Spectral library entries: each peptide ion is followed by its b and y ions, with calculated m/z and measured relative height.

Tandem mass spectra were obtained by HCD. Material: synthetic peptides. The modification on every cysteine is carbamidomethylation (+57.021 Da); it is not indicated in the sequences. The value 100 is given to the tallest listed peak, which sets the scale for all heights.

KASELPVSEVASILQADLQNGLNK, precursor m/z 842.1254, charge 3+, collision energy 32
972.511   100 (y9)
941.494   83 (b9)
901.474   73 (y8)
1100.569   72 (y10)
529.298   65 (b5)
1213.654   58 (y11)
545.304   48 (y5)
520.785   39 (b10++)
261.156   38 (y2)
786.447   37 (y7)
1311.715   35 (b13)
431.261   33 (y4)
725.419   33 (b7)
1198.631   33 (b12)
1040.562   28 (b10)
556.303   24 (b11++)
599.819   24 (b12++)
673.363   23 (y6)
812.451   23 (b8)
1111.599   23 (b11)
471.251   19 (b9++)
147.113   14 (y1)
1424.800   10 (b14)
416.214   8 (b4)
1326.738   8 (y12)
1413.770   8 (y13)
313.679   7 (b6++)
374.240   7 (y3)
607.330   7 (y11++)
626.351   6 (b6)
406.729   5 (b8++)
712.903   5 (b14++)
1484.807   5 (y14)
200.139   4 (b2)
363.213   3 (b7++)

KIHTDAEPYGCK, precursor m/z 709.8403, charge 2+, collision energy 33
589.251   100 (y10++)
624.281   65 (y5)
1040.435   58 (y9)
939.388   28 (y8)
795.400   24 (b7)
1177.494   24 (y10)
364.165   23 (y3)
307.143   17 (y2)
824.361   17 (y7)
379.245   16 (b3)
147.113   13 (y1)
636.788   12 (b11++)
645.793   10 (y11++)
1290.578   9 (y11)
527.228   6 (y4)
595.320   6 (b5)
1112.537   6 (b10)
753.324   5 (y6)
1055.516   5 (b9)

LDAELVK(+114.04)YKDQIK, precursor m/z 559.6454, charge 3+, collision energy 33
782.422   100 (y12++)
724.909   87 (y11++)
229.118   75 (b2)
624.869   74 (y9++)
1036.579   62 (y7)
794.441   52 (y6)
568.327   50 (y8++)
689.390   38 (y10++)
147.113   37 (y1)
518.793   37 (y7++)
429.198   28 (b4)
503.282   27 (y4)
1135.647   27 (y8)
631.377   20 (y5)
260.197   19 (y2)
300.155   9 (b3)
388.255   9 (y3)
1248.731   9 (y9)

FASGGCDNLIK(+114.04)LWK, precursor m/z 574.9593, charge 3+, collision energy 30
688.414   100 (y4)
801.498   81 (y5)
219.113   72 (b2)
333.192   60 (y2)
752.882   50 (y12++)
446.276   49 (y3)
147.113   41 (y1)
788.401   20 (y13++)
914.582   18 (y6)
709.366   15 (y11++)
809.288   15 (b8)
1143.652   15 (y8)
1028.625   14 (y7)
652.345   13 (y9++)
788.882   12 (b13++)
680.856   11 (y10++)
922.372   11 (b9)
401.253   9 (y5++)
306.145   8 (b3)
695.245   8 (b7)
580.218   4 (b6)
344.711   2 (y4++)
457.795   2 (y6++)
1035.456   2 (b10)
1303.683   2 (y9)
420.188   1 (b5)

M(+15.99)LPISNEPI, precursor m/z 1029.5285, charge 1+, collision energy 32
229.155   100 (y2)
261.127   72 (b2)
358.180   51 (b3)
769.409   49 (y7)
801.381   31 (b7)
471.264   26 (b4)
132.102   10 (y1)
558.296   8 (b5)
559.272   8 (y5)
672.339   3 (b6)

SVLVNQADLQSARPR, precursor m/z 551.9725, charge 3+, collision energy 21
734.405   100 (y13++)
628.329   86 (y11++)
677.863   63 (y12++)
187.108   36 (b2)
300.192   25 (b3)
507.278   12 (y9++)
571.307   11 (y10++)
399.260   9 (b4)
471.759   3 (y8++)
414.246   2 (y7++)

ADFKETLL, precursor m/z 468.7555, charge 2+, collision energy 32
132.102   100 (y1)
692.325   61 (b6)
187.071   25 (b2)
805.409   21 (b7)
750.440   19 (y6)
603.371   13 (y5)
245.186   11 (y2)
462.235   8 (b4)
865.467   6 (y7)
334.140   5 (b3)
346.666   3 (b6++)
475.276   2 (y4)

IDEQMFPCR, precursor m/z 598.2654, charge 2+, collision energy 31
432.202   100 (y3)
579.271   67 (y4)
710.311   67 (y5)
1082.439   40 (y8)
229.118   33 (b2)
838.370   33 (y6)
967.412   31 (y7)
175.119   12 (y1)
358.161   12 (b3)
486.219   8 (b4)
335.150   5 (y2)
617.260   4 (b5)

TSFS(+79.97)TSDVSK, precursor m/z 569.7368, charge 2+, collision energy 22
475.697   100 (y8++)
189.087   68 (b2)
803.318   52 (y7)
950.387   51 (y8)
147.113   32 (y1)
234.145   29 (y2)
535.272   22 (y5)
636.320   22 (y6)
1037.419   13 (y9)
333.213   11 (y3)
448.240   8 (y4)
336.155   5 (b3)
806.260   5 (b7)

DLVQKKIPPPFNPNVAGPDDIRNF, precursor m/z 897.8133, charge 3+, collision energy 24
933.960   100 (y17++)
657.826   88 (y12++)
844.480   87 (b15++)
1004.480   85 (y9)
933.442   79 (y8)
825.519   69 (b7)
689.398   65 (b12++)
879.999   56 (b16++)
549.314   37 (y4)
794.946   29 (b14++)
876.421   29 (y7)
885.434   23 (y16++)
908.509   21 (b17++)
1072.063   21 (b20++)
1314.644   17 (y12)
1377.789   17 (b12)
229.118   15 (b2)
328.187   15 (b3)
632.377   13 (b11++)
714.847   13 (y13++)
1103.548   13 (y10)
712.435   12 (b6)
922.572   12 (b8)
737.924   10 (b13++)
436.230   6 (y3)
456.245   6 (b4)
510.316   6 (b9++)
558.842   6 (b10++)
664.341   6 (y5)
1217.591   6 (y11)
1263.746   6 (b11)
438.714   4 (y7++)
502.743   4 (y9++)
836.908   4 (y15++)
990.502   4 (y18++)
1014.549   4 (b19++)
1054.550   4 (y19++)
1118.597   4 (y20++)
1182.627   4 (y21++)
166.086   2 (y1)
461.790   2 (b8++)
467.225   2 (y8++)

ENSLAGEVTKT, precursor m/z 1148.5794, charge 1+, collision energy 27
634.341   100 (y6)
701.310   93 (b7)
705.378   64 (y7)
800.378   50 (b8)
448.277   49 (y4)
901.426   40 (b9)
905.494   38 (y9)
1029.521   34 (b10)
1019.537   26 (y10)
349.208   20 (y3)
515.246   20 (b5)
444.209   19 (b4)
577.319   19 (y5)
818.462   18 (y8)
331.125   17 (b3)
248.160   14 (y2)
572.267   10 (b6)

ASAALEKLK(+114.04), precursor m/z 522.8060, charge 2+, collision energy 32
744.461   100 (y5)
815.499   86 (y6)
631.377   81 (y4)
886.536   43 (y7)
159.076   36 (b2)
502.335   33 (y3)
230.114   29 (b3)
301.151   23 (b4)
261.156   13 (y1)
372.734   13 (y5++)
973.568   12 (y8)
443.771   6 (y7++)
408.253   5 (y6++)
414.235   3 (b5)
487.287   3 (y8++)